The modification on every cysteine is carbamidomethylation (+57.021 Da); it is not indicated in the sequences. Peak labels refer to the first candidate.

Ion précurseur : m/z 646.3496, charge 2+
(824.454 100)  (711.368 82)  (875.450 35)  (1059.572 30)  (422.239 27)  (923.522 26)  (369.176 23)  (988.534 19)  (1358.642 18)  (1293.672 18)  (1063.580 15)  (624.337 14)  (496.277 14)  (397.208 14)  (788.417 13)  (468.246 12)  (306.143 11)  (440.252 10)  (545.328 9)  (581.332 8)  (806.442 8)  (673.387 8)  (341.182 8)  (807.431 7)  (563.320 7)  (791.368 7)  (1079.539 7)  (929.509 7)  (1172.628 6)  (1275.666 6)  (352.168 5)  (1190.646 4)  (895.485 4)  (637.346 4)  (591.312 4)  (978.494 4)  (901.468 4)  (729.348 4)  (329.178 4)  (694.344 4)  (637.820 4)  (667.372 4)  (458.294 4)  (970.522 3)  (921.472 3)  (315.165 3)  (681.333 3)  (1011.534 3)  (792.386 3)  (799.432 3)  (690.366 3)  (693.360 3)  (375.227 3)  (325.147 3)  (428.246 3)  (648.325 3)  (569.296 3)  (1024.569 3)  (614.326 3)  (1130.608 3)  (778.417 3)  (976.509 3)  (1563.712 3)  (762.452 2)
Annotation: 315.165 is internal SQV | 341.182 is a4 | 369.176 is b4 | 397.208 is y3 | 440.252 is a5 | 468.246 is b5 | 496.277 is y4 | 563.320 is b6-H2O | 581.332 is b6 | 624.337 is y5 | 637.346 is prec-H2O²⁺ | 693.360 is y6-H2O | 694.344 is y6-NH3 | 711.368 is y6 | 778.417 is b8-H2O | 806.442 is y7-H2O | 807.431 is y7-NH3 | 824.454 is y7 | 895.485 is b9 | 923.522 is y8 | 1024.569 is y9 | 1063.580 is y10-H2O
Peptide candidates:
1) (pyro)-EVGTVLSQVYSK | leaning, 70%
2) something else | doubtful, 30%
Measured neutral mass: 1290.685 Da

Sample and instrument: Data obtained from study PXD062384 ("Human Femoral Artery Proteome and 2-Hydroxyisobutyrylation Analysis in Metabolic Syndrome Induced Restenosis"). Species sampled: Homo sapiens. The protease here was trypsin. These spectra were measured on timsTOF Pro. The peak lists were processed by MaxQuant, which moves fragments of known charge to their 1+ m/z.